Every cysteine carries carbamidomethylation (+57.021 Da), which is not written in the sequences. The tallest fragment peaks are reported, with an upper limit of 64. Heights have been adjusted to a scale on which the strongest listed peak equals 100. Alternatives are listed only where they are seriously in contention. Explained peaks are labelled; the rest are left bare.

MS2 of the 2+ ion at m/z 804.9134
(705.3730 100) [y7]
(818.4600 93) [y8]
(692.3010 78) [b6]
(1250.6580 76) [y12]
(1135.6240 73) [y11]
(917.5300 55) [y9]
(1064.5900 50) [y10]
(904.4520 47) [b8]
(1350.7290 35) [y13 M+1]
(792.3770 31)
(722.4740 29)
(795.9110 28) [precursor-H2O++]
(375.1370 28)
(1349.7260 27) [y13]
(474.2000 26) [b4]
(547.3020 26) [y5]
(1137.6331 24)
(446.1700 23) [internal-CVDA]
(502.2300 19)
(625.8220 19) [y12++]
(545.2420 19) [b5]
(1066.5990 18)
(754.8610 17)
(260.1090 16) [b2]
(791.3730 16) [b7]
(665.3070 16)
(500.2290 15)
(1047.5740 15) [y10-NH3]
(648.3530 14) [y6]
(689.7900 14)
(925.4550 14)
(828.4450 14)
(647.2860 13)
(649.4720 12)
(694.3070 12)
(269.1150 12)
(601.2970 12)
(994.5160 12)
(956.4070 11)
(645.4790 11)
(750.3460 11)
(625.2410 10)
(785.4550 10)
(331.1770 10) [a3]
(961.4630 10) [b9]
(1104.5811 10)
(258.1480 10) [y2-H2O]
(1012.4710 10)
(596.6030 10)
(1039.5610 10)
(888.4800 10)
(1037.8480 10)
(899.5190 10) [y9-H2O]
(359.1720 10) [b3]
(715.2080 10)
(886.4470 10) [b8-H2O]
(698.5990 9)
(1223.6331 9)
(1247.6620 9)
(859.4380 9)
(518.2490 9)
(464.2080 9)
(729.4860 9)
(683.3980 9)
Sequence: VCVDAFVIGTALSEK [confident, 99%]
Modified residues: only the fixed ones; Molecular formula: C71H117N17O23S; Theoretical neutral mass: 1607.8229 Da; Precursor mass error: -6.6 ppm; Intensity explained: 64%; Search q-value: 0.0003; Precursor neutral mass: 1607.812 Da

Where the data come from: Digestion protease: trypsin. Acquisition was done on timsTOF Pro.